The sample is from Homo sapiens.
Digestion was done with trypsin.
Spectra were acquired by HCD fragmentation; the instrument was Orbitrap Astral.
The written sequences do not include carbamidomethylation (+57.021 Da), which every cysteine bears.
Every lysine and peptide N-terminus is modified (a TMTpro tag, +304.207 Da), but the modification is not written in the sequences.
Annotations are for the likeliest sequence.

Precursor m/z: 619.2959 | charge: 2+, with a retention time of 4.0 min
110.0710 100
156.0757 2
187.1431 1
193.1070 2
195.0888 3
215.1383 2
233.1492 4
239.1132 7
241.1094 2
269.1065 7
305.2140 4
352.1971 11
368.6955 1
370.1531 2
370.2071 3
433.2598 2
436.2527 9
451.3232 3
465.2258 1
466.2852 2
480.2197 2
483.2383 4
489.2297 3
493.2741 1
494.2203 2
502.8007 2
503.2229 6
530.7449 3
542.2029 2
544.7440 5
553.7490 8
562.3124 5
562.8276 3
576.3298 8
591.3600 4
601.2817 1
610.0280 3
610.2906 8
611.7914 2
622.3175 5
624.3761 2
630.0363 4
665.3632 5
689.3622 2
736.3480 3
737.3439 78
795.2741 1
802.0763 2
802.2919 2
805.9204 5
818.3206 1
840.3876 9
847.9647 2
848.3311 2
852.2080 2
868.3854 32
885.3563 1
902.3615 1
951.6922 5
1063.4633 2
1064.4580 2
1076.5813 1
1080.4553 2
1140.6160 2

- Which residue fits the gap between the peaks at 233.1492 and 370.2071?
  Measured gap 137.0579 versus residue mass 137.0589: a match to histidine (H).

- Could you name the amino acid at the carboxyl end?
  Leucine or isoleucine (L/I)

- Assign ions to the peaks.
  233.1492  y2
370.2071  y3
436.2527  b1
493.2741  b2
622.3175  b3
737.3439  b4
868.3854  b5
503.2229  b6²⁺
553.7490  b7²⁺
215.1383  y2-H2O
352.1971  y3-H2O
483.2383  y4-H2O
494.2203  b6-H2O²⁺
544.7440  b7-H2O²⁺
840.3876  a5
610.2906  parent-H2O²⁺
239.1132  internal HT
241.1094  internal MH-CO
269.1065  internal MH
370.1531  internal MHT
110.0710  Imm-H
305.2140  tag ion

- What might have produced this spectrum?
  MGEDMHTI [very high, 99%]

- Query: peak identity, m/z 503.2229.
  m/z 503.2229 is labelled b6²⁺, which refers to the first 6 residues (MGEDMH), charge 2+.

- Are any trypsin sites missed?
  There are none.

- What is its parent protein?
  Calpain-2 catalytic subunit (CAPN2, P17655), residues 422 to 429.